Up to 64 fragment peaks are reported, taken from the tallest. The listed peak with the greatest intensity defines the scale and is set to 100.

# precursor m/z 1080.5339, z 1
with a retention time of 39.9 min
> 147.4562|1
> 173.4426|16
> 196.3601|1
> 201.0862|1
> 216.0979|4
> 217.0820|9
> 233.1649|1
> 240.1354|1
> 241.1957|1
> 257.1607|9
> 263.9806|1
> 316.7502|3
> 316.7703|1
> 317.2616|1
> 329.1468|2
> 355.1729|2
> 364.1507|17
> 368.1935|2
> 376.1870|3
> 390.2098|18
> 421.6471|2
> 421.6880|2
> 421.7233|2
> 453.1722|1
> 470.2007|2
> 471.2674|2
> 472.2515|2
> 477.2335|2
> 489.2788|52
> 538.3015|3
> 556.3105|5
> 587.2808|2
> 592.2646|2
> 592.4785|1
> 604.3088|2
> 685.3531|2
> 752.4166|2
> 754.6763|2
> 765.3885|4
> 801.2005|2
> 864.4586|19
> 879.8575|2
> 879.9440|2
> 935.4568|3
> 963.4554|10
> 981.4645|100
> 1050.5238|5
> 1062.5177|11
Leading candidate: SEFIDSQRV
Confidence: 99%
Monoisotopic mass: 1079.5247 Da
Matched intensity: 40%
Bonds covered: 5 of 8
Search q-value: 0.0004
Protein match: Pre-mRNA-processing-splicing factor 8 (PRPF8, Q6P2Q9)
Protein positions: 1377-1385
Taxon: Homo sapiens
Order not fixed by the main ion series: S1-E2, S6-R8
Peak annotations:
217.0820	b2
364.1507	b3
376.1870	int(FID)
471.2674	y4-H2O
472.2515	y4-NH3
477.2335	b4
489.2788	y4
587.2808	y5-NH3
592.2646	b5
604.3088	y5
864.4586	y7
935.4568	a8
963.4554	b8
1062.5177	prec-H2O

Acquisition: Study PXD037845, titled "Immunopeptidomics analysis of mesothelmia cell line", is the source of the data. Sample species: Homo sapiens. Protease: none. Data acquired on Orbitrap Fusion.